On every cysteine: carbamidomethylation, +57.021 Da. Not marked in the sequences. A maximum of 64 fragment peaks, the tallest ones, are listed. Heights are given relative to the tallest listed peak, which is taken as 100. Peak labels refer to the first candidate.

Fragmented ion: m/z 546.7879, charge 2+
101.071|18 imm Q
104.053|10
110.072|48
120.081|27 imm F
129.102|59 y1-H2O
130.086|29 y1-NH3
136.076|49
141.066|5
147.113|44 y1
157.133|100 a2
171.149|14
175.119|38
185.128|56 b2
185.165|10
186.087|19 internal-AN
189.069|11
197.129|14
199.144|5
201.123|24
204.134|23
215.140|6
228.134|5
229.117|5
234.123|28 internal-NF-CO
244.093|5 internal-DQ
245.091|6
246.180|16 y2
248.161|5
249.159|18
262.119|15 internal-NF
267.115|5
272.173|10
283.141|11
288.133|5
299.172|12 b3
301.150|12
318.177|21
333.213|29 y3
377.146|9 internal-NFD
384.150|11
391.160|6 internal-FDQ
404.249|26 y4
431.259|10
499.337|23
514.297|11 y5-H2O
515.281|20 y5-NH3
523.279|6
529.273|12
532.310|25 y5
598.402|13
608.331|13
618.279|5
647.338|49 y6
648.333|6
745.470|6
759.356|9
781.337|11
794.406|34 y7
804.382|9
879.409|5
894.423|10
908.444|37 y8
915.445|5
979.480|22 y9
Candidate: LANFDQASVK - 0.99
Theoretical neutral mass: 1091.5611 Da
Mass error: +0.1 ppm
Explained intensity: 58%
Bond coverage: 9 of 9
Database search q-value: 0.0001
Source protein: DUF952 domain-containing protein (NCU06653, Q7S7A8)
Protein positions: 71-80
Order taken from the database: none

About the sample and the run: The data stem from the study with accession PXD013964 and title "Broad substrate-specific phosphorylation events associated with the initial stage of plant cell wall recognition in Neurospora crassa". The sample under study is from Neurospora crassa. Recorded for this sample: strain: FGSC 2489; genotype: wild type; medium: Vogel's salts, pre-grown on 2% sucrose; treatment: glucomannodextrins; dose: 2 mM; time: 2 minute. The digesting enzyme was trypsin. The instrument in this experiment was Q Exactive.